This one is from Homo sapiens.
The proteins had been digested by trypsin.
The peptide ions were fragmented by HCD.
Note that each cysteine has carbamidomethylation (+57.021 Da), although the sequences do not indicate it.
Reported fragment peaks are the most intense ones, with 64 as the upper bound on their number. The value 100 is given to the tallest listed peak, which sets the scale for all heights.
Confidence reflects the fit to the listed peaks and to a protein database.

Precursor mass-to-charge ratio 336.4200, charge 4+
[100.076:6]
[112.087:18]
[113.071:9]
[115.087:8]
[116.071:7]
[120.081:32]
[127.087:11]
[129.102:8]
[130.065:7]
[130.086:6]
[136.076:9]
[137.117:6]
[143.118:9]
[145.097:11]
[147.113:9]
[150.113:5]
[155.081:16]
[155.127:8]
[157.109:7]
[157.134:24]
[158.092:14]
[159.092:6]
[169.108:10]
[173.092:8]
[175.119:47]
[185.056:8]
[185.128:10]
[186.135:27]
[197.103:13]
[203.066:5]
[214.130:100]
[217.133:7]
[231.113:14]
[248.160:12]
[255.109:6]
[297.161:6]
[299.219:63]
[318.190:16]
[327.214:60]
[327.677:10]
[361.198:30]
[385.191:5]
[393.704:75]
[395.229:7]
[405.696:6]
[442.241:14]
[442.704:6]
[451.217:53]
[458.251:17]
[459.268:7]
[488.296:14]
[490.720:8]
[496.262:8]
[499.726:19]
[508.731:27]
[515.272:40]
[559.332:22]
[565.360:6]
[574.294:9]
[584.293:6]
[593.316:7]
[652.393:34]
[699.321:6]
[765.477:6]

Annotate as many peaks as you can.
112.09: immonium R-NH3, 127.09: internal-GP-CO, 155.08: internal-GP, 157.11: y1-H2O, 158.09: y1-NH3, 159.09: immonium W, 175.12: y1, 186.14: a2, 197.10: b2-NH3, 214.13: b2, 299.22: a3, 327.21: b3, 327.68: y5-NH3^2+, 361.20: y2, 385.19: y6-NH3^2+, 393.70: y6^2+, 405.70: b7-H2O^2+, 442.24: b4, 442.70: y7-NH3^2+, 451.22: y7^2+, 458.25: y3, 499.73: y8-H2O^2+, 508.73: y8^2+, 515.27: y4

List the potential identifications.
1. RGLDDDRGPWR - 0.99

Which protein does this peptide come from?
Eukaryotic translation initiation factor 3 subunit A (EIF3A, Q14152), residues 1111 to 1121.

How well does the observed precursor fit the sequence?
Calculated m/z 336.4207 implies an error of -2.2 ppm.

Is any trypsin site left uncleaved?
Yes; the enzyme missed 2, after R1 and R7.

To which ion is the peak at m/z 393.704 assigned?
m/z 393.704 is assigned as y6^2+, that is, the last 6 residues (DRGPWR), charge 2+.